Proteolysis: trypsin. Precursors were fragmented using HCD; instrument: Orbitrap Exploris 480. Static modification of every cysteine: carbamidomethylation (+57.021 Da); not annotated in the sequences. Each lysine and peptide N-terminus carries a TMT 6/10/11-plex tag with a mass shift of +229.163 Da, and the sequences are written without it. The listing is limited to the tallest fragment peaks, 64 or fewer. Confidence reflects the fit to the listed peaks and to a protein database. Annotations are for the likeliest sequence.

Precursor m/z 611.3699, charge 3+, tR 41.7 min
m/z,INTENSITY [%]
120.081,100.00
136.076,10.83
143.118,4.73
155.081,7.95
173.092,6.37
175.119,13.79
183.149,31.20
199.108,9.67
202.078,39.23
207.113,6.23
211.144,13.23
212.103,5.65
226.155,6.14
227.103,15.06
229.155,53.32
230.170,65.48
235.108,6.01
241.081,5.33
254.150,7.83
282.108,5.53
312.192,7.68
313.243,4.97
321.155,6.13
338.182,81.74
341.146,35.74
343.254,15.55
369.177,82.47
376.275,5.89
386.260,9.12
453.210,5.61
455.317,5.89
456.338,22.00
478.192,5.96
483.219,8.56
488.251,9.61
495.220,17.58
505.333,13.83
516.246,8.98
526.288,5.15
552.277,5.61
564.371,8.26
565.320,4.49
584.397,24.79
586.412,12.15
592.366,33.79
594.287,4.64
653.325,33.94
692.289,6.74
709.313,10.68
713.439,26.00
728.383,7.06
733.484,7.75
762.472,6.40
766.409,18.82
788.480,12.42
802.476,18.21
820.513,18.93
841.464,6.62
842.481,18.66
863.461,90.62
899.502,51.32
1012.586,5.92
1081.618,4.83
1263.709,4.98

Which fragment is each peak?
{"229.155": "y2", "586.412": "y3", "733.484": "y4", "820.513": "y5", "343.254": "b1", "456.338": "b2", "584.397": "b3", "713.439": "b4", "842.481": "b5", "899.502": "b6", "1012.586": "b7", "802.476": "b10++", "211.144": "y2-H2O", "1081.618": "b8-H2O", "592.366": "internal-SFK", "120.081": "Imm-F", "230.170": "tag ion"}

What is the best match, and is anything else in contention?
{"LLQEQ(deam)GLSFKPI": "secure"}

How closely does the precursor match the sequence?
Theory gives m/z 611.3693; the error is then +1.0 ppm.

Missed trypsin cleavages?
None present.